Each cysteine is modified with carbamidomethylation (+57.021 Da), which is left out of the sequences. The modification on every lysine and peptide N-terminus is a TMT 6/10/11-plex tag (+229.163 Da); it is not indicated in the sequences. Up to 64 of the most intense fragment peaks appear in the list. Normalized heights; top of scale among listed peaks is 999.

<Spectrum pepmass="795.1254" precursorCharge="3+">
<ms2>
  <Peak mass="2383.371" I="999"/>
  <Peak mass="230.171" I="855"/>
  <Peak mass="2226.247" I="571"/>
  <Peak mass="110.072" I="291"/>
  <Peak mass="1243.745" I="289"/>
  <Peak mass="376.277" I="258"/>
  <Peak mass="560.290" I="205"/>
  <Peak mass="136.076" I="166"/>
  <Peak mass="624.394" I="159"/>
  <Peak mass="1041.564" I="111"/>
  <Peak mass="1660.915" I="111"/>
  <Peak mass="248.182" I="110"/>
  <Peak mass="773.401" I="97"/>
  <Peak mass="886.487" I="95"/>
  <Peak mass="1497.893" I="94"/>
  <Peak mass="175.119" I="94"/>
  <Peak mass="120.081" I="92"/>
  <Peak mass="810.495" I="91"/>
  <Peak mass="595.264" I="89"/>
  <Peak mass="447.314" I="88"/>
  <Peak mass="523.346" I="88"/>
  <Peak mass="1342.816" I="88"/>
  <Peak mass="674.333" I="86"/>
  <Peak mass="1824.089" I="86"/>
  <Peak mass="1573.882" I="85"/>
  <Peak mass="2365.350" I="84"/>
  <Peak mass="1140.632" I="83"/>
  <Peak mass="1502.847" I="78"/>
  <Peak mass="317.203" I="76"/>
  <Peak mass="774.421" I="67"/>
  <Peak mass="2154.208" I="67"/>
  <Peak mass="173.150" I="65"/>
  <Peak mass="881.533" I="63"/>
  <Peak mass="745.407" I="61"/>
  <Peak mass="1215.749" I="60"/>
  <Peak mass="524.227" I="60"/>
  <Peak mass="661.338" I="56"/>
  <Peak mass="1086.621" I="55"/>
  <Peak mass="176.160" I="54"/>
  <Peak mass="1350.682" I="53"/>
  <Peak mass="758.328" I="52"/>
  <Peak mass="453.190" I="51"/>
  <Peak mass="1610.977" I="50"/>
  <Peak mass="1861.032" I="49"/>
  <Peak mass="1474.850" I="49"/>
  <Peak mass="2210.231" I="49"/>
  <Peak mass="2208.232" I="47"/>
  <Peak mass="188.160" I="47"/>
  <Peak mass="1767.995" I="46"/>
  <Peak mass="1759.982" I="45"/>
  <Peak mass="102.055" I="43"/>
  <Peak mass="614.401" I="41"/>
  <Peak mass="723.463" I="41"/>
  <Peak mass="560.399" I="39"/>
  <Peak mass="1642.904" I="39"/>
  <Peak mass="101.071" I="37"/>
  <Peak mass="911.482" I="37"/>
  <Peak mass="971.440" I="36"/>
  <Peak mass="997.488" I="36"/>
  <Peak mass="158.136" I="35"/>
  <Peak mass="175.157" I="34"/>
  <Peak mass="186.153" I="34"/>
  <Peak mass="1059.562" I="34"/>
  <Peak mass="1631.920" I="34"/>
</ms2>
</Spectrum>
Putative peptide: SQDNVIKVCASVTFK
Match confidence: 99%
Also possible: -
Elemental formula: C97[13C]12H182N23[15N]3O30S; Monoisotopic mass: 2382.3550 Da; Protein: Exportin-2 (CSE1L, P55060); Protein's organism: Homo sapiens
What each peak is: 2383.371: precursor, 230.171: intact tag, 1243.745: b7, 376.277: y1, 560.290: b3, 624.394: y3, 1041.564: y7, 1660.915: b11, 773.401: b5, 886.487: b6, 1497.893: y9, 120.081: immonium F, 810.495: y5, 523.346: y2, 1342.816: b8, 674.333: b4, 1824.089: y12, 1573.882: b10, 1140.632: y8, 1502.847: b9, 317.203: b1, 881.533: y6, 745.407: a5, 1215.749: a7, 1610.977: y10, 1861.032: b13, 1474.850: a9, 1759.982: b12, 723.463: y4, 1642.904: b11-H2O, 101.071: immonium Q

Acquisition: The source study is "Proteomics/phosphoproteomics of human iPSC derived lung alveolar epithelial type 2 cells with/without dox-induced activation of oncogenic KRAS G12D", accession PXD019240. Organism(s): Homo sapiens. Sample conditions: strain: iPSC line with NKX2-1 GFP and SFTPC tdTomato reporters; material: iPSC-derived alveolar epithelial type 2 cells; genotype: doxycycline-inducible KRAS G12D in AAVS1; extract: whole proteome; tmt mix: doxycycline vs vehicle. Proteolysis: trypsin. Mass spectrometer: Q Exactive HF-X. The peak lists were processed by MaxQuant, which moves fragments of known charge to their 1+ m/z.